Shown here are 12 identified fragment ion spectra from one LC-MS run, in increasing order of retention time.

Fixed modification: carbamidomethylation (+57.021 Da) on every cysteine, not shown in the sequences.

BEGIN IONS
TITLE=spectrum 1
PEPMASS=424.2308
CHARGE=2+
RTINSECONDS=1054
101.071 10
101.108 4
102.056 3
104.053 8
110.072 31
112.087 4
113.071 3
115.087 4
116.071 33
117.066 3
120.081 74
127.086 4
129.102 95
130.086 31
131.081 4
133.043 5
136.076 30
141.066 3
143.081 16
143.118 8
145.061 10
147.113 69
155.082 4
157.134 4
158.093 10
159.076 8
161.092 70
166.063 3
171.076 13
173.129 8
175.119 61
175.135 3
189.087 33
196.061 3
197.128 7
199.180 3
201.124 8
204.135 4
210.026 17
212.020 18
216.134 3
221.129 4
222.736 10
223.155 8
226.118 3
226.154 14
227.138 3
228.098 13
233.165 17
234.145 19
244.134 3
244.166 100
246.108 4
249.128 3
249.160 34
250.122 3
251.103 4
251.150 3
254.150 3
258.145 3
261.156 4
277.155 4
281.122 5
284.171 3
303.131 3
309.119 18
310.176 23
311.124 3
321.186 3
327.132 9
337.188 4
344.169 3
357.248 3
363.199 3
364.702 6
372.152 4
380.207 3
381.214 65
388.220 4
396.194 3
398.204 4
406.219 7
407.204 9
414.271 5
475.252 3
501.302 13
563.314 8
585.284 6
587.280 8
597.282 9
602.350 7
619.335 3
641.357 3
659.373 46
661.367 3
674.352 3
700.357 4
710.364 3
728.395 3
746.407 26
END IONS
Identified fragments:
  101.108 imm. K
  129.102 y1-18
  130.086 y1-17
  147.113 y1
  161.092 a2
  171.076 b2-18
  189.087 b2
  226.154 y2-18
  227.138 y2-17
  228.098 b3-18
  244.166 y2
  246.108 b3
  258.145 internal SGL
  303.131 internal GTSG
  321.186 y7-18^2
  357.248 y3
  364.702 y8-18^2
  414.271 y4
  501.302 y5
  602.350 y6
  641.357 y7-18
  659.373 y7
  728.395 y8-18
  746.407 y8
ID: TSGTSGLPK
How sure: confident, 99%

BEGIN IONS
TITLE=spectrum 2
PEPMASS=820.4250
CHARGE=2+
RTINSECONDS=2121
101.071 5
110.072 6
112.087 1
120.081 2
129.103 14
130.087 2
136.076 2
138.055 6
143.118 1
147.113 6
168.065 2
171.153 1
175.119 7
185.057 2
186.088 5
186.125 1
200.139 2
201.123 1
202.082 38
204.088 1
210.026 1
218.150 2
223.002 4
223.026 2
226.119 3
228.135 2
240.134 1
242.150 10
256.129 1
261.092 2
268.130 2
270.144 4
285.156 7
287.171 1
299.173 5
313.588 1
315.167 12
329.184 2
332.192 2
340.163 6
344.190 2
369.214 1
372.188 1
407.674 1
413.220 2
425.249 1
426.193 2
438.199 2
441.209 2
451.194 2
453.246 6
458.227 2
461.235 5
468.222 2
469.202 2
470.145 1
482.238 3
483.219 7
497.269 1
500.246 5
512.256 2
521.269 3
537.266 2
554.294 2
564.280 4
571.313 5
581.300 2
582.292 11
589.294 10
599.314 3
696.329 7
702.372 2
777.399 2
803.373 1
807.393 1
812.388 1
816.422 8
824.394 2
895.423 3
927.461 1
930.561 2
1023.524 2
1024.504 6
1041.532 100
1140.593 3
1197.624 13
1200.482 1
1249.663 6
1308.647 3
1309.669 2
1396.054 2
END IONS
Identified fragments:
  101.071 imm. Q
  129.103 y1-18
  130.087 y1-17
  147.113 y1
  185.057 b2-17
  186.088 internal QG
  200.139 y2-18
  201.123 y2-17
  202.082 b2
  218.150 y2
  226.119 internal PQ
  228.135 internal NI
  242.150 internal IQ
  285.156 internal QGV
  287.171 a3
  299.173 internal IQG
  315.167 b3
  329.184 y3-17
  340.163 internal PQN
  426.193 b4-17
  453.246 internal PQNI
  461.235 y4
  482.238 b5-18
  483.219 b5-17
  500.246 b5
  521.269 y9^2
  581.300 b6-18
  582.292 b6-17
  589.294 y5
  599.314 b6
  696.329 internal PQNIQD
  702.372 y6
  807.393 b8-17
  816.422 y7
  927.461 y8-17
  1023.524 y9-18
  1024.504 y9-17
  1041.532 y9
  1140.593 y10
  1197.624 y11
  1308.647 y12-17
ID: SNIQGVPQNIQDQAK
How sure: confident, 99%

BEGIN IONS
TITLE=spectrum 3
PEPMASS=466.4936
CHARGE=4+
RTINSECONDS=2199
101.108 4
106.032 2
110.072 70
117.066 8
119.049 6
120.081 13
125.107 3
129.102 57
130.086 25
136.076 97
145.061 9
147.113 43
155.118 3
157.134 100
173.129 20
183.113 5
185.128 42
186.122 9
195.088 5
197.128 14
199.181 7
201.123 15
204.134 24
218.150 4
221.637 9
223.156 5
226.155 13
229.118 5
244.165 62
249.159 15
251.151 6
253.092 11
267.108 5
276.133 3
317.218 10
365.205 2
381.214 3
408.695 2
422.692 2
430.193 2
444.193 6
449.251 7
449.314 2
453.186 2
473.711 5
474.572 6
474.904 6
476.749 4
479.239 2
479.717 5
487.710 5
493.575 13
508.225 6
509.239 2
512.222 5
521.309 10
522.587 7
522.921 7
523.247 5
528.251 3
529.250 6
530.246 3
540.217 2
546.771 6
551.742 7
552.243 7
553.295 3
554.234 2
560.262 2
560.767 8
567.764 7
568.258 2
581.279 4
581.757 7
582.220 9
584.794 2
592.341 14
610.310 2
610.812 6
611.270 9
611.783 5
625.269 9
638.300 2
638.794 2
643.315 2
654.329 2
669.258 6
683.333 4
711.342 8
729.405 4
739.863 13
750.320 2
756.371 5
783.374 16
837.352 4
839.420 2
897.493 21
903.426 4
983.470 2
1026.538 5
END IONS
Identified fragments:
  101.108 imm. K
  110.072 imm. H
  117.066 internal SG-28
  120.081 imm. F
  129.102 y1-18
  130.086 y1-17
  145.061 internal SG
  147.113 y1
  157.134 a2
  173.129 internal LS-28
  183.113 internal LS-18
  185.128 b2
  186.122 y2-18
  195.088 internal GH
  201.123 internal LS
  204.134 y2
  267.108 internal HE
  276.133 internal AGF
  317.218 y3
  365.205 y7^2
  449.251 y9^2
  474.572 y15^3
  474.904 y15^3+i
  493.575 y16^3
  521.309 y5
  522.587 y17^3
  522.921 y17^3+i
  581.279 internal PAHAGF
  592.341 y6
  610.812 y12^2
  654.329 y13^2
  711.342 y15^2
  729.405 y7
  739.863 y16^2
  783.374 y17^2
  897.493 y9
  1026.538 y10
ID: ALLSGGGSGHEPAHAGFIGK
How sure: confident, 99%

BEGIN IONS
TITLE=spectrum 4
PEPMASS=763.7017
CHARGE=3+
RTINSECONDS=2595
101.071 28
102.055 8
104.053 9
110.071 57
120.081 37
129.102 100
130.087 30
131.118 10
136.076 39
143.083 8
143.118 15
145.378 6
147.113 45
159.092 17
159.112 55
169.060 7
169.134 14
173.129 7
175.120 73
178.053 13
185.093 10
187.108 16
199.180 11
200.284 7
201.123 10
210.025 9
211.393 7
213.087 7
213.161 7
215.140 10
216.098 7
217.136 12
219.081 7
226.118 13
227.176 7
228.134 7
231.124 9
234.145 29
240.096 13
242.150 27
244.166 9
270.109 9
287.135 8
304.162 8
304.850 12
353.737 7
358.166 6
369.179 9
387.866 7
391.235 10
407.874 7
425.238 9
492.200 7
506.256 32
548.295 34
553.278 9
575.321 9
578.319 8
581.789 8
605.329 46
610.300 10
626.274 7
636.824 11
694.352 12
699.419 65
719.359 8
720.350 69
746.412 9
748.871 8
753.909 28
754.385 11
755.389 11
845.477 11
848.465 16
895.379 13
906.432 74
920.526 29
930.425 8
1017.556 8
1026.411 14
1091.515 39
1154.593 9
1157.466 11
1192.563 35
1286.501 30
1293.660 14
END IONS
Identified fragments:
  101.071 imm. Q
  102.055 imm. E
  110.071 imm. H
  120.081 imm. F
  159.092 imm. W
  159.112 a2
  175.120 y1
  187.108 b2
  287.135 y2-17
  304.162 y2
  506.256 y4
  548.295 b5-18
  605.329 y5
  720.350 y6
  906.432 y7
  1091.515 y9
  1192.563 y10
ID: SVNKHPDFATTGQWDVTTER
How sure: fairly confident, 90%

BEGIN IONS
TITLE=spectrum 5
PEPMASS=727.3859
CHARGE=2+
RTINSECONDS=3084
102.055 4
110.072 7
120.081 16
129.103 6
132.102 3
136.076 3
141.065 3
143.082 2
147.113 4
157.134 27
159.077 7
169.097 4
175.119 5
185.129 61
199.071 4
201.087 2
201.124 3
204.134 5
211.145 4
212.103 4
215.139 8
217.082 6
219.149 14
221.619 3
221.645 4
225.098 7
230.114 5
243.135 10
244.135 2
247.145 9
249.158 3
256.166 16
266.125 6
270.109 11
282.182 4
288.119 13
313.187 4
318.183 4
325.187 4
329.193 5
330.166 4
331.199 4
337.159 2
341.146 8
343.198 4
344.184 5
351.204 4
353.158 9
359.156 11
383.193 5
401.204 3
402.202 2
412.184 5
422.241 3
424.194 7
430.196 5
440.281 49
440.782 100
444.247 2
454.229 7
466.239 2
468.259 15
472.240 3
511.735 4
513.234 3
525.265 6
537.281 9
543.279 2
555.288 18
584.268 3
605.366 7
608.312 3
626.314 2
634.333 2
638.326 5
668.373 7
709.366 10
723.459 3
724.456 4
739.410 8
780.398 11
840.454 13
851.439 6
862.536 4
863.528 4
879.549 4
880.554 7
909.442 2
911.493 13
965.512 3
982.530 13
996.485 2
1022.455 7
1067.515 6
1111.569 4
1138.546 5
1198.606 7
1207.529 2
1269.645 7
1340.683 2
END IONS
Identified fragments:
  102.055 imm. E
  110.072 imm. H
  132.102 y1
  157.134 a2
  185.129 b2
  212.103 internal AAS-18
  230.114 internal AAS
  256.166 b3
  270.109 internal ASE-18
  288.119 internal ASE
  313.187 y3-18
  325.187 b4-18
  331.199 y3
  343.198 b4
  353.158 internal SHQ
  359.156 internal AASE
  424.194 internal SHQA
  444.247 a5
  454.229 b5-18
  466.239 internal ISHQ
  468.259 y4
  472.240 b5
  525.265 b6-18
  537.281 y5-18
  543.279 b6
  555.288 y5
  626.314 b13^2
  668.373 y6
  739.410 y7
  840.454 y8
  911.493 y9
  965.512 y10-17
  982.530 y10
  1111.569 y11
  1198.606 y12
  1269.645 y13
  1340.683 y14
ID: LAASEAATAISHQAI
How sure: confident, 99%

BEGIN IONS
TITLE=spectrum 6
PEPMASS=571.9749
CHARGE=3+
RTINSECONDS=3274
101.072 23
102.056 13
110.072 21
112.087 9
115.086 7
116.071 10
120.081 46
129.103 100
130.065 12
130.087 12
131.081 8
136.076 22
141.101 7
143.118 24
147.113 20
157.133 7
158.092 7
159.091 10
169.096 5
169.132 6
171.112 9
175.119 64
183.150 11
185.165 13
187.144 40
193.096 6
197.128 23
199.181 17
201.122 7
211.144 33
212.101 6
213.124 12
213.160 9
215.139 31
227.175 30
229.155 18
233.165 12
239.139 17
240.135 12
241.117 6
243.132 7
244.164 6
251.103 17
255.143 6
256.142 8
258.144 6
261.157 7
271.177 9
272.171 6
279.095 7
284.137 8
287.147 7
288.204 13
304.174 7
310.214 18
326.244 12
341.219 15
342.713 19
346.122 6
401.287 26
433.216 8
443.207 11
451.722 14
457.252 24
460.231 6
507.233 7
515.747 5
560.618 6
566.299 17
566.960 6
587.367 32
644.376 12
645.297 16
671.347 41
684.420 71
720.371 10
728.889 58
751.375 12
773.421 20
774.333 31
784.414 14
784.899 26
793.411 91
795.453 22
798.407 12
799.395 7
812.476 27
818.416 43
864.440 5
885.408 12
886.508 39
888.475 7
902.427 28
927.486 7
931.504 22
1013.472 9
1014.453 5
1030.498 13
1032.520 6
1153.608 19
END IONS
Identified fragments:
  101.072 imm. Q
  102.056 imm. E
  112.087 imm. R-17
  120.081 imm. F
  158.092 y1-17
  159.091 imm. W
  175.119 y1
  240.135 b2-18
  241.117 b2-17
  258.144 b2
  271.177 y2-17
  288.204 y2
  342.713 y5^2
  401.287 y3
  443.207 b7-17^2
  451.722 b7^2
  507.233 b8-17^2
  515.747 b8^2
  566.299 precursor-17^3
  587.367 y4
  684.420 y5
  720.371 y11-17^2
  728.889 y11^2
  784.414 y12-18^2
  784.899 y12-17^2
  793.411 y12^2
  795.453 y6-17
  812.476 y6
  885.408 b7-17
  902.427 b7
  1013.472 b8-17
  1030.498 b8
  1153.608 y9
ID: KEFRPEDQPWLLR
How sure: confident, 99%

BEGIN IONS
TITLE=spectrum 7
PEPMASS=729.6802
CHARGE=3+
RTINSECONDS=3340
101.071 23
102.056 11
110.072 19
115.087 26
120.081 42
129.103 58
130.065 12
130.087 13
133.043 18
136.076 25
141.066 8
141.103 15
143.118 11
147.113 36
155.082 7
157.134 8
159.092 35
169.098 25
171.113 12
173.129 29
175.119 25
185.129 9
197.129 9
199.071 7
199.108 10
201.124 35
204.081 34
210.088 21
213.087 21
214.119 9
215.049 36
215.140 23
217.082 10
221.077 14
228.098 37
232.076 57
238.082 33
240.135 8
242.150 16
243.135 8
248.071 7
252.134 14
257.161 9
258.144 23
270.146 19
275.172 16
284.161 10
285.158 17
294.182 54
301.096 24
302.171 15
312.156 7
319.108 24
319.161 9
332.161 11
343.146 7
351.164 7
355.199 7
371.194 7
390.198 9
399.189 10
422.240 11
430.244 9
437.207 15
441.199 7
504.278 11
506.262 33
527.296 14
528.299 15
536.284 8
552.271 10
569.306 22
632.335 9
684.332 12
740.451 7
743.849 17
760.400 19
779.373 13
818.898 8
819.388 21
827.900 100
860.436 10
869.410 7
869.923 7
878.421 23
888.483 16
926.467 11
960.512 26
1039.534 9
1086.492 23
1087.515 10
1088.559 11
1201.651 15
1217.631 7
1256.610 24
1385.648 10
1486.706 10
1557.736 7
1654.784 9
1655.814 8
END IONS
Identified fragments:
  101.071 imm. Q
  102.056 imm. E
  120.081 imm. F
  129.103 y1-18
  130.087 y1-17
  133.043 imm. C(cam)
  147.113 y1
  204.081 a2
  232.076 b2
  252.134 internal TPA-18
  257.161 y2-18
  258.144 y2-17
  270.146 internal TPA
  275.172 y2
  284.161 internal SLT-18
  285.158 y4^2
  301.096 b3-18
  302.171 internal SLT
  319.108 b3
  371.194 internal TPAT
  399.189 internal PATE
  422.240 y3
  569.306 y4
  684.332 y5
  743.849 y12^2
  779.373 y13^2
  818.898 y14-18^2
  819.388 y14-17^2
  827.900 y14^2
  869.410 y15-18^2
  869.923 y15-17^2
  878.421 y15^2
  926.467 y7
  1086.492 y8
  1256.610 y10
  1385.648 y11
  1486.706 y12
  1557.736 y13
  1654.784 y14
ID: ACSLTPATEGLCNKDFFQK
How sure: confident, 99%

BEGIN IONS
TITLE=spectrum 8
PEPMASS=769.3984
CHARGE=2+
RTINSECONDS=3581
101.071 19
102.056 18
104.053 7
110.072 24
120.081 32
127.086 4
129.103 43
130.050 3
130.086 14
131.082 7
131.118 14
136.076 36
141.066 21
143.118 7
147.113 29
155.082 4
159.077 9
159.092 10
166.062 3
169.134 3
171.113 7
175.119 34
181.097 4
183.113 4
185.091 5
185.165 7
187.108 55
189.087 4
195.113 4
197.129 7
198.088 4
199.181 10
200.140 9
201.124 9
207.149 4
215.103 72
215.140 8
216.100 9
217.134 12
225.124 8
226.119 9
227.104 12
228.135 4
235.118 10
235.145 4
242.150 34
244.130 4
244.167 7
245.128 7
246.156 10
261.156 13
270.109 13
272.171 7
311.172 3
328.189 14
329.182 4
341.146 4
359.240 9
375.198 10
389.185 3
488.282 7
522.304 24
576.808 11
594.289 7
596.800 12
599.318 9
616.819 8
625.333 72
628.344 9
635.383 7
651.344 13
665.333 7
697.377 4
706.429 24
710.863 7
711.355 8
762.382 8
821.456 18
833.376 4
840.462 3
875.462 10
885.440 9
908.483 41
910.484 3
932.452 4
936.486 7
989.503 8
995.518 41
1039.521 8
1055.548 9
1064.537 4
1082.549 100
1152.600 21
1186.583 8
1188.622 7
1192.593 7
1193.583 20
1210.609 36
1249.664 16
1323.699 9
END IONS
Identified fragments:
  101.071 imm. Q
  136.076 imm. Y
  175.119 y1
  187.108 a2
  198.088 internal QS-18
  215.103 b2
  216.100 internal QS
  242.150 internal LQ
  246.156 y2
  311.172 internal LQS-18
  328.189 b3
  329.182 internal LQS
  359.240 y3
  522.304 y4
  596.800 y11-18^2
  635.383 y5
  706.429 y6
  821.456 y7
  908.483 y8
  995.518 y9
  1064.537 y10-18
  1082.549 y10
  1192.593 y11-18
  1193.583 y11-17
  1210.609 y11
  1323.699 y12
ID: N[Deamidated]VLQSSSDAIYLAR
How sure: confident, 99%

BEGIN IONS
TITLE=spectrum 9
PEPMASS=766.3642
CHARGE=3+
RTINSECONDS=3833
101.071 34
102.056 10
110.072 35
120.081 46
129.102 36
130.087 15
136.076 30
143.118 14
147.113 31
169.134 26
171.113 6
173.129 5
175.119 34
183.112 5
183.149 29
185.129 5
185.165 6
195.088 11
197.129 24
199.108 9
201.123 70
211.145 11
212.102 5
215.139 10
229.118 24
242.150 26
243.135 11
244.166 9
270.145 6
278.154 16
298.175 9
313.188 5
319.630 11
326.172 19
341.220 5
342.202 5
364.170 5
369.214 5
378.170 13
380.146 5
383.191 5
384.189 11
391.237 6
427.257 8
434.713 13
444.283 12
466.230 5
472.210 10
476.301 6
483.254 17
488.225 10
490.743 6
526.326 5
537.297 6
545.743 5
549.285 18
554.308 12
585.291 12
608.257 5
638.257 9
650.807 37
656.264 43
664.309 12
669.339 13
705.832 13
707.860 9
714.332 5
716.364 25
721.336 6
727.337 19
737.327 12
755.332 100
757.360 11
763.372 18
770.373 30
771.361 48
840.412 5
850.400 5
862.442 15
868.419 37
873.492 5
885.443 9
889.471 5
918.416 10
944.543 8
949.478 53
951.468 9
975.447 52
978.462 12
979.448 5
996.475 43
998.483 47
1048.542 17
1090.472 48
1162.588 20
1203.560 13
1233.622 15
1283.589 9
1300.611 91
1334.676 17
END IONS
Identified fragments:
  101.071 imm. Q
  102.056 imm. E
  110.072 imm. H
  120.081 imm. F
  175.119 y1
  183.149 internal PL-28
  195.088 b2
  201.123 internal LD-28
  211.145 internal PL
  215.139 internal EL-28
  229.118 internal LD
  242.150 internal LQ
  243.135 internal EL
  319.630 b7-18^2
  326.172 internal PLD
  341.220 internal VLQ
  378.170 b8^2
  383.191 internal PLDG
  434.713 b9^2
  472.210 y3
  488.225 y8^2
  545.743 y9^2
  585.291 y4
  638.257 b7-18
  650.807 y11^2
  656.264 b7
  705.832 y12-18^2
  714.332 y5
  727.337 a8
  737.327 b8-18
  755.332 b8
  763.372 b15^2
  771.361 y6
  840.412 y15-18^2
  850.400 b9-18
  868.419 b9
  918.416 y7
  975.447 y8
  978.462 b10-18
  979.448 b10-17
  996.475 b10
  1090.472 y9
  1203.560 y10
  1283.589 y11-17
  1300.611 y11
ID: HGESSTGVLQPLDGFGELCHR isolated at M+1
How sure: fairly confident, 90%

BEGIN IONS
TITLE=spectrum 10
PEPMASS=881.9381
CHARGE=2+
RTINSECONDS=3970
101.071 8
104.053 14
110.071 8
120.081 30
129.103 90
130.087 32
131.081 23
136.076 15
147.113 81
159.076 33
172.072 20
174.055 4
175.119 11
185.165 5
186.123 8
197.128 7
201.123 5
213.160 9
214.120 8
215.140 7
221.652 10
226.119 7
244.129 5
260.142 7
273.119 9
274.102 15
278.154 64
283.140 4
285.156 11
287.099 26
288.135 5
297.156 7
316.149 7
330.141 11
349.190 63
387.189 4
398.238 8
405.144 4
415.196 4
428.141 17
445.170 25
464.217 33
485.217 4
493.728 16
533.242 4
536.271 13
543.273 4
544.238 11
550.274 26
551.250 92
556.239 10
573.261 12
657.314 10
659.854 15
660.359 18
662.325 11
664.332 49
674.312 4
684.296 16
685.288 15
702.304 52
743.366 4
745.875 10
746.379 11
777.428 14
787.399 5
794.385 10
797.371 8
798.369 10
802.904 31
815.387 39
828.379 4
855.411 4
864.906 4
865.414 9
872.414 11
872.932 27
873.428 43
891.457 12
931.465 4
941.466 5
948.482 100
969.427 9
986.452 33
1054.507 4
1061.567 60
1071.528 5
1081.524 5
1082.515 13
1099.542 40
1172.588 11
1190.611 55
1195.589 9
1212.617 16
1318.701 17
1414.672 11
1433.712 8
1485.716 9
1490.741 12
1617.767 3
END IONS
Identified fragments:
  104.053 imm. M
  129.103 y1-18
  130.087 y1-17
  131.081 a2
  147.113 y1
  159.076 b2
  172.072 internal NG
  201.123 internal IS
  244.129 internal DK
  260.142 y2-18
  273.119 b3
  274.102 internal SDA
  278.154 y2
  285.156 internal IGN
  287.099 internal NGD
  316.149 internal ISD
  330.141 b4
  349.190 y3
  387.189 internal ISDA
  398.238 internal IGNI
  405.144 internal SDAM
  415.196 internal NGDK
  428.141 b5-17
  445.170 b5
  464.217 y4
  485.217 b10-17^2
  493.728 b10^2
  533.242 y5-18
  550.274 b11^2
  551.250 y5
  556.239 b6-17
  573.261 b6
  659.854 y12^2
  660.359 y12^2+i
  664.332 y6
  674.312 a7
  684.296 b7-18
  685.288 b7-17
  702.304 b7
  743.366 b15^2
  745.875 y14^2
  746.379 y14^2+i
  777.428 y7
  787.399 a8
  794.385 y15-17^2
  797.371 b8-18
  798.369 b8-17
  802.904 y15^2
  815.387 b8
  872.414 b9
  872.932 precursor-18^2
  873.428 precursor-17^2
  891.457 y8
  931.465 y9-17
  948.482 y9
  969.427 b10-17
  986.452 b10
  1061.567 y10
  1081.524 b11-18
  1082.515 b11-17
  1099.542 b11
  1172.588 y11-18
  1190.611 y11
  1195.589 b12-17
  1212.617 b12
  1318.701 y12
  1414.672 b14
  1433.712 y13
  1485.716 b15
  1490.741 y14
ID: SANGDKEIGNIISDAMK
How sure: confident, 99%

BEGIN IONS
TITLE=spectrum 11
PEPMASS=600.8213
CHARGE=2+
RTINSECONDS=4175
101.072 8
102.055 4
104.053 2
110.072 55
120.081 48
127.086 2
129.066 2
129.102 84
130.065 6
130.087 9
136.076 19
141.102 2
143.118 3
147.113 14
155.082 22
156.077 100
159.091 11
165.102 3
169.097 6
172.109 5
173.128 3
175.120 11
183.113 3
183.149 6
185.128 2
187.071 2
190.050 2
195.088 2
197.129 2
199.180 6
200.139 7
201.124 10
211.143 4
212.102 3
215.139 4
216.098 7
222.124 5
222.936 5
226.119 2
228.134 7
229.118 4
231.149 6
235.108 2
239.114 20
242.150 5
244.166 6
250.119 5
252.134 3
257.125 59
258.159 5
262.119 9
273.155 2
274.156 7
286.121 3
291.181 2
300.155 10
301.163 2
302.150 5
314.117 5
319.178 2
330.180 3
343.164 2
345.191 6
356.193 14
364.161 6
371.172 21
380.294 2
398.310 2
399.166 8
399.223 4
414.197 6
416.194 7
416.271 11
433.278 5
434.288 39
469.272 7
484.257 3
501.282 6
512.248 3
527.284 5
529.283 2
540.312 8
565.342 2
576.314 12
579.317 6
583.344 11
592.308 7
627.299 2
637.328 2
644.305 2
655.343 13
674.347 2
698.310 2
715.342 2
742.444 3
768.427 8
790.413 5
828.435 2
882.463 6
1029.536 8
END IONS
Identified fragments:
  110.072 imm. H
  120.081 imm. F
  156.077 y1
  172.109 b1
  173.128 internal VT-28
  183.113 internal VT-18
  185.128 internal AL
  187.071 internal DA
  200.139 internal NL-28
  201.124 internal VT
  228.134 internal NL
  229.118 internal LD
  239.114 y2-18
  257.125 y2
  262.119 internal FN
  291.181 a2
  300.155 internal LDA
  301.163 b2-18
  302.150 b2-17
  319.178 b2
  343.164 internal NLD
  356.193 y3
  399.223 internal DALV
  414.197 internal NLDA
  416.194 b3-17
  469.272 y4
  529.283 b4-17
  540.312 y5
  592.308 precursor-17^2
  637.328 y6-18
  644.305 b5-17
  655.343 y6
  715.342 b6-17
  768.427 y7
  828.435 b7-17
  882.463 y8
  1029.536 y9
ID: [Carbamyl]-KFNLDALVTH
How sure: confident, 99%

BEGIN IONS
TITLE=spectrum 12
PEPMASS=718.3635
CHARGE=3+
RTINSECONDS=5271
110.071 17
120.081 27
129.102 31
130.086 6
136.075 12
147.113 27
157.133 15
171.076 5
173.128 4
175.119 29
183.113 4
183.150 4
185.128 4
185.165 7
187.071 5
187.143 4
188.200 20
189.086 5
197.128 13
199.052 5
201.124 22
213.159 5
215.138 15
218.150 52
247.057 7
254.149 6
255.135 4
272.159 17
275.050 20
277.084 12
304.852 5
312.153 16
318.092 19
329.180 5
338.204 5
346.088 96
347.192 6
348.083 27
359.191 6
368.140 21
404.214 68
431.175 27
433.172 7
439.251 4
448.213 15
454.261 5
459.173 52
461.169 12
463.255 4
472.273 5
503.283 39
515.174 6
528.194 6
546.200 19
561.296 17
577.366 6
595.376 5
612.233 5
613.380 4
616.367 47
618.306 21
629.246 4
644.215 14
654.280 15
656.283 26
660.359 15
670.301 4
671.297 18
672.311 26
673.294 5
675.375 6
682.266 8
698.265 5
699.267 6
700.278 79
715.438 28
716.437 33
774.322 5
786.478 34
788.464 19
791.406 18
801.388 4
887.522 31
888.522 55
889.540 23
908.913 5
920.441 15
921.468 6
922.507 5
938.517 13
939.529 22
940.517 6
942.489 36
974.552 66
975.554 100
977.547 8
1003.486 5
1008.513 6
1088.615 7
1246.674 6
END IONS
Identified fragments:
  120.081 imm. F
  129.102 y1-18
  130.086 y1-17
  147.113 y1
  201.124 y2-17
  218.150 y2
  254.149 internal ALS-18
  272.159 internal ALS
  329.180 y3-18
  347.192 y3
  359.191 internal STAV
  404.214 y4
  503.283 y5
  616.367 y6
  715.438 y7
  786.478 y8
  887.522 y9
  974.552 y10
ID: FGAAGQRCM[Oxidation]ALSTAVLVGEAK
How sure: confident, 99%

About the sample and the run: The sample under study is from Homo sapiens. The sample: material: liver tissue; method: LC-MS/MS, Q Exactive HF. Fragmentation = HCD.